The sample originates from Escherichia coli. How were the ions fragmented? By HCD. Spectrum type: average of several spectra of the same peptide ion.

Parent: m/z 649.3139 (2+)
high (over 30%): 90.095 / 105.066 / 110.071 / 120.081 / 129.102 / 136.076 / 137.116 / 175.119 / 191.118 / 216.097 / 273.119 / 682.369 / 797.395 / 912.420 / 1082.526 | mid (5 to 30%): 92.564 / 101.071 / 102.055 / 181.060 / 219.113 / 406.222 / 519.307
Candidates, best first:
#1 SQGLDDYICKR, 99%
Modified residues: none
Chemical formula: C54H88N16O19S
Monoisotopic mass: 1296.6132 Da
Bond coverage: 8 of 10
Protein: CTP synthase (pyrG, P0A7E5)
Protein positions: 253-263
Order not fixed by the main ion series: S1-Q2, C9-K10
Peak assignments: y9 = 1082.526 | y5 = 682.369 | immonium Y = 136.076 | y7 = 912.420 | y1 = 175.119 | b2 = 216.097 | y6 = 797.395 | b3 = 273.119 | y4 = 519.307 | immonium Q = 101.071 | y3 = 406.222